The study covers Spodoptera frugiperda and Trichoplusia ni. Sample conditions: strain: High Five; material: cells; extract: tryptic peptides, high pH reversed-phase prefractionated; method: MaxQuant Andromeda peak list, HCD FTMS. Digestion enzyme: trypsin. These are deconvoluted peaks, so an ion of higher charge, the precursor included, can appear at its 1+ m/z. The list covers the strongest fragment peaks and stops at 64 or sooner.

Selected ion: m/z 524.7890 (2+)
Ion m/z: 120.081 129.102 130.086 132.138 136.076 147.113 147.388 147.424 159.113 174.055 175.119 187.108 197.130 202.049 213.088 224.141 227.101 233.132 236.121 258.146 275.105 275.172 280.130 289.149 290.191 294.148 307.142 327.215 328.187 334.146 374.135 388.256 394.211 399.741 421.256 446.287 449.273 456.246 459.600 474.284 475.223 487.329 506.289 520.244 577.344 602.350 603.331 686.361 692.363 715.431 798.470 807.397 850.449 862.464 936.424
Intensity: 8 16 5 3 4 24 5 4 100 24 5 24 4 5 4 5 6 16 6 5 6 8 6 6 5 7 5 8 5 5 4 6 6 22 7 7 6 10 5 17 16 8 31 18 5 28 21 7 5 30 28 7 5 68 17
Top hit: SVM[+15.9949]IDVIQK
Estimated confidence: 99%
Runners-up: none found
PTMs: oxidation on M3 | Chemical formula: C45H81N11O15S | Calculated mass: 1047.5634 Da | Matched intensity: 54% | Backbone bonds with an ion: 7 of 8 | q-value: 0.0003 | Neutral mass: 1047.563 Da | Residues whose order the peaks leave open: S1-V2
Peak annotations:
129.102 → y1-H2O
130.086 → y1-NH3
147.113 → y1
159.113 → a2
187.108 → b2
258.146 → y2-NH3
275.172 → y2
328.187 → internal-IDV
334.146 → b3
388.256 → y3
456.246 → internal-DVIQ
475.223 → internal-VM[+15.9949]ID
487.329 → y4
602.350 → y5
715.431 → y6
798.470 → y7-CH4SO
862.464 → y7